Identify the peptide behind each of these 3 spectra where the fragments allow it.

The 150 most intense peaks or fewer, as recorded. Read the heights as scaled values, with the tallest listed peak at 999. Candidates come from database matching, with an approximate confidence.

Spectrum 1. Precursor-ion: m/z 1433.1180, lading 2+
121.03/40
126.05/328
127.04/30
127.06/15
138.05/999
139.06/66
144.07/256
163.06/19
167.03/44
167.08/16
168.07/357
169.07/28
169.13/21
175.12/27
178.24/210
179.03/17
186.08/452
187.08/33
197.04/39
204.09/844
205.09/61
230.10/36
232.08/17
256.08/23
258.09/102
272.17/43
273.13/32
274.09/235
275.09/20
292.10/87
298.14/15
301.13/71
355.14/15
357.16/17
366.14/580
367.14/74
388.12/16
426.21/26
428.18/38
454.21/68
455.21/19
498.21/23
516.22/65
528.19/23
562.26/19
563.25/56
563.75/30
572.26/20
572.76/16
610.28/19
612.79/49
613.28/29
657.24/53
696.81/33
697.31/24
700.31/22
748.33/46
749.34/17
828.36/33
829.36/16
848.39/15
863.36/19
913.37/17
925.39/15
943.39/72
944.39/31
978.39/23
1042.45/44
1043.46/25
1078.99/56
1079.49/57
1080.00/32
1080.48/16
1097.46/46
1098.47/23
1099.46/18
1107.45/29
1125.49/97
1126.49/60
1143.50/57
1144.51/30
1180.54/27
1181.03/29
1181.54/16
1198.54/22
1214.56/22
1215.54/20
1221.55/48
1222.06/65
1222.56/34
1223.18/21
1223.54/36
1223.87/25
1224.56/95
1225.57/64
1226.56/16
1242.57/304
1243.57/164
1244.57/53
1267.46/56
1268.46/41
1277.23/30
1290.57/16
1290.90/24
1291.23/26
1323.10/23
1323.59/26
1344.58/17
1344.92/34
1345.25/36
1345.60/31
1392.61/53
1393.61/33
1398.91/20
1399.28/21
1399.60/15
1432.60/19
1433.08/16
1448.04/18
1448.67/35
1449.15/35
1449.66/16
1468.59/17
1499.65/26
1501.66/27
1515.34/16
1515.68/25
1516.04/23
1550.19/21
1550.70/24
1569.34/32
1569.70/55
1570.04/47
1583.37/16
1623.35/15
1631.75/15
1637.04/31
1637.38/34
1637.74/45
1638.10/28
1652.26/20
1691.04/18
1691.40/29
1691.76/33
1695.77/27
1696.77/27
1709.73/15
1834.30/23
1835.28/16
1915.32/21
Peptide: ESHPNATFSAVGEASIC(cam)EDDWNSGER
Estimated probability: 70%
Competing matches: none of these 30%
What each peak is:
175.12	y1
562.26	y5
748.33	y6
749.34	y6+i
863.36	y7
978.39	y8
1042.45	b10
1043.46	b10+i
1180.54	b12-H2O
1181.54	b12-H2O+i
1198.54	b12
1267.46	y10
1268.46	y10+i

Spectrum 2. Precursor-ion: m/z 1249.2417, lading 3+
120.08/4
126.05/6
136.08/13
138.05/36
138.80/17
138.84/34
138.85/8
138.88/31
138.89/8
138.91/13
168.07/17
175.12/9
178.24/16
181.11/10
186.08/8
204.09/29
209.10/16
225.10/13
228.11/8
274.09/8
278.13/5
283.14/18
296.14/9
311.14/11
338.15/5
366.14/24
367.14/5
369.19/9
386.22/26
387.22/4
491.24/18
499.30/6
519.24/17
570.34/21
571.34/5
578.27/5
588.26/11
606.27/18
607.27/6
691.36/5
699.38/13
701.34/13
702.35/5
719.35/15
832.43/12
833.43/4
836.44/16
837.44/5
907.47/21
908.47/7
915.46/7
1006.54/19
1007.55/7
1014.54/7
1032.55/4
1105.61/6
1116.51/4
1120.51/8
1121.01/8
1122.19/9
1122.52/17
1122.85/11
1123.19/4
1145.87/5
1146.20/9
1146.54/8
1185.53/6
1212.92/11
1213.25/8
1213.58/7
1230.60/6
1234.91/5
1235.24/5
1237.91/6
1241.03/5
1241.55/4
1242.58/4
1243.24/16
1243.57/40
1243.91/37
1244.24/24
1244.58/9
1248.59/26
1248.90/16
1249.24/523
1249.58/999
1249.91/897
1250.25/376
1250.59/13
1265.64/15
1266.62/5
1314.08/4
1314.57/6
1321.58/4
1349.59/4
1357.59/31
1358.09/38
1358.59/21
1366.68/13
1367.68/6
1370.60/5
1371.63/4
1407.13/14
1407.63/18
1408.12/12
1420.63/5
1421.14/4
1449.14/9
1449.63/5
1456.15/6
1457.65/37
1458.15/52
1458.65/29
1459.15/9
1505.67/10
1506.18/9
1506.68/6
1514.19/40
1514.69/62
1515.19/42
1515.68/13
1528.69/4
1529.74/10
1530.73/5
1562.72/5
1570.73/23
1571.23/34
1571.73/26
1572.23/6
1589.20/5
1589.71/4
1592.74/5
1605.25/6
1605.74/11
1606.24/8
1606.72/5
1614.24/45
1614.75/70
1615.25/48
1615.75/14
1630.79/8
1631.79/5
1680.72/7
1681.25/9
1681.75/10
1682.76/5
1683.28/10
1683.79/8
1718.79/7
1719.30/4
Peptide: YFAHSILTVSEEEWNTGETYTC(cam)VVAHEALPNR, carrying a sodium ion in place of a proton (+21.982 Da) at an undetermined site
Estimated probability: 90%
What each peak is:
120.08	immonium F
136.08	immonium Y
175.12	y1
181.11	internal-AH-CO
209.10	internal-AH
225.10	internal-HS
278.13	internal-AHS-H2O
283.14	a2
296.14	internal-AHS
311.14	b2
338.15	internal-AHE
369.19	y3-NH3
386.22	y3
387.22	y3+i
491.24	a4
499.30	y4
519.24	b4
570.34	y5
571.34	y5+i
578.27	a5
588.26	b5-H2O
606.27	b5
607.27	b5+i
691.36	a6
699.38	y6
701.34	b6-H2O
702.35	b6-H2O+i
719.35	b6
832.43	b7
833.43	b7+i
836.44	y7
837.44	y7+i
907.47	y8
908.47	y8+i
915.46	b8-H2O
1006.54	y9
1007.55	y9+i
1014.54	b9-H2O
1032.55	b9
1105.61	y10
1122.19	y29³⁺
1122.52	y29³⁺+i
1122.85	y29³⁺+2i
1123.19	y29³⁺+3i
1145.87	y30³⁺
1146.20	y30³⁺+i
1146.54	y30³⁺+2i
1230.60	b11-H2O
1243.24	parent-H2O³⁺
1243.57	parent-NH3³⁺
1243.91	parent-NH3³⁺+i
1244.24	parent-NH3³⁺+2i
1244.58	parent-NH3³⁺+3i
1249.24	parent³⁺
1249.58	parent³⁺+i
1249.91	parent³⁺+2i
1250.25	parent³⁺+3i
1265.64	y11
1314.08	y22²⁺
1314.57	y22²⁺+i
1357.59	y23²⁺
1358.09	y23²⁺+i
1358.59	y23²⁺+2i
1366.68	y12
1367.68	y12+i
1370.60	b23²⁺
1407.13	y24²⁺
1407.63	y24²⁺+i
1408.12	y24²⁺+2i
1449.14	y25-NH3²⁺
1457.65	y25²⁺
1458.15	y25²⁺+i
1458.65	y25²⁺+2i
1459.15	y25²⁺+3i
1505.67	y26-NH3²⁺
1506.18	y26-NH3²⁺+i
1506.68	y26-NH3²⁺+2i
1514.19	y26²⁺
1514.69	y26²⁺+i
1515.19	y26²⁺+2i
1515.68	y26²⁺+3i
1528.69	b13
1529.74	y13
1530.73	y13+i
1570.73	y27²⁺
1571.23	y27²⁺+i
1571.73	y27²⁺+2i
1572.23	y27²⁺+3i
1605.25	y28-H2O²⁺
1605.74	y28-H2O²⁺+i
1606.24	y28-H2O²⁺+2i
1614.24	y28²⁺
1614.75	y28²⁺+i
1615.25	y28²⁺+2i
1615.75	y28²⁺+3i
1630.79	y14
1631.79	y14+i

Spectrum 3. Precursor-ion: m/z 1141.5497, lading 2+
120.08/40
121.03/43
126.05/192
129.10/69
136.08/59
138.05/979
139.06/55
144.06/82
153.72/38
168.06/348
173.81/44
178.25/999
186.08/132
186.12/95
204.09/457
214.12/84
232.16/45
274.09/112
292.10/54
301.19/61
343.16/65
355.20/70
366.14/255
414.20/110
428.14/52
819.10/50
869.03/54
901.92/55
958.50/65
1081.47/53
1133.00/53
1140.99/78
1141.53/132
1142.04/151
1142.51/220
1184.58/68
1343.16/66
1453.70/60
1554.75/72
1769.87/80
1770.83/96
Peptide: NVEAVSQTSSSSFQYMYLLK
Estimated probability: 90%
Chemical formula: C101H156N24O34S
Stretches of unproven order: N1-V2, V5-Q7, S9-F13, Q14-K20
What each peak is:
120.08	immonium F
129.10	y1-H2O
136.08	immonium Y
186.12	a2
214.12	b2
343.16	b3
414.20	b4
958.50	y7
1453.70	y12
1554.75	y13

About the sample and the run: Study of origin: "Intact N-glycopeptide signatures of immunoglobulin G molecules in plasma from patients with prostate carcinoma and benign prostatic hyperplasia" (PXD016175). Derived from Homo sapiens. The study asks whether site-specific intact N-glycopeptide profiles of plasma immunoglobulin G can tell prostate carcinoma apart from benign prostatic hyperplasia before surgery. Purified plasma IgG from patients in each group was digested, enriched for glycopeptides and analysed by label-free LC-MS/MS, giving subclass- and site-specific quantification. The peptides result from digestion with trypsin. MS instrument: Orbitrap Fusion Lumos | fragmentation: HCD.